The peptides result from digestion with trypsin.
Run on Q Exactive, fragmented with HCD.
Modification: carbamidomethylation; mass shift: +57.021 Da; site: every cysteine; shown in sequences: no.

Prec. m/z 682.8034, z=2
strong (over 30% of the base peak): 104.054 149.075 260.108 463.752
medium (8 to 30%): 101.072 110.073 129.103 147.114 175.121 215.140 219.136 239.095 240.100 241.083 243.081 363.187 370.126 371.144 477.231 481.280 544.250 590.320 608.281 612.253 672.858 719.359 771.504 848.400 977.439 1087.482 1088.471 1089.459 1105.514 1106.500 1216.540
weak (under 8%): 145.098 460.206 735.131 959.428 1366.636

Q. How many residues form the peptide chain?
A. Residues: 11.

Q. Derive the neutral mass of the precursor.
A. In daltons, 1363.592, from (m/z − 1.00728) × 2.

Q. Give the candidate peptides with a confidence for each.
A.
1. MQQEEELNTDK (very strong, 99%)

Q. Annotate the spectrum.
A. Imm-M = 104.054; b2 = 260.108; b2-NH3 = 243.081; y9 = 1105.514; y8 = 977.439; y5 = 590.320; y4 = 477.231; y9-NH3 = 1088.471; y1 = 147.114; Imm-Q = 101.072; y7 = 848.400; y6 = 719.359; y10-H2O++ = 608.281; y1-H2O = 129.103; y3 = 363.187; y9-H2O++ = 544.250; y10-NH3 = 1216.540; y9-H2O = 1087.482; b3-NH3 = 371.144; y8-H2O = 959.428; y4-NH3 = 460.206